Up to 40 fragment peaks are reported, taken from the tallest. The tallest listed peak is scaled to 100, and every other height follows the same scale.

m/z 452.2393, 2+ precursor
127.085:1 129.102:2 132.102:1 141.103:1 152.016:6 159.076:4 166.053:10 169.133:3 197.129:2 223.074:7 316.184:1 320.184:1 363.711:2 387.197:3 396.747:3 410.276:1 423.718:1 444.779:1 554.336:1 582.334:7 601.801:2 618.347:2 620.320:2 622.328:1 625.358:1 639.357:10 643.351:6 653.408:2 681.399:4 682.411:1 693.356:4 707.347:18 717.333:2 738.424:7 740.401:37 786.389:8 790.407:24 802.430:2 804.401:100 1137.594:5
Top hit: VPSRAGLGM(ox) (99%)
Calculated mass: 902.4644 Da | Organism: Homo sapiens
Explained peaks:
127.085 1 ?
129.102 2 ?
132.102 1 ?
141.103 1 ?
152.016 6 ?
159.076 4 y2-CH4SO
166.053 10 y1
169.133 3 a2
197.129 2 b2
223.074 7 y2
316.184 1 ?
320.184 1 ?
363.711 2 ?
387.197 3 ?
396.747 3 ?
410.276 1 ?
423.718 1 ?
444.779 1 ?
554.336 1 ?
582.334 7 PSRAGL internal
601.801 2 ?
618.347 2 ?
620.320 2 y6
622.328 1 ?
625.358 1 ?
639.357 10 ?
643.351 6 y7-CH4SO
653.408 2 a7
681.399 4 b7
682.411 1 ?
693.356 4 ?
707.347 18 y7
717.333 2 ?
738.424 7 b8
740.401 37 y8-CH4SO
786.389 8 y8-H2O
790.407 24 ?
802.430 2 ?
804.401 100 y8
1137.594 5 ?

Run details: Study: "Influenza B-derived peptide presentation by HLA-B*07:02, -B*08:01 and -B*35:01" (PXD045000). The sample under study is from Homo sapiens. Recorded for this sample: strain: C1R.B*07:02; material: B-lymphoblastoid cells; genotype: transfected with HLA-B*07:02; treatment: uninfected; extract: HLA class I peptides immunopurified with W6/32 antibody; fraction: pool 2. The peptides went into the measurement without being digested by a protease. The mass spectrometer used for acquisition was Q Exactive.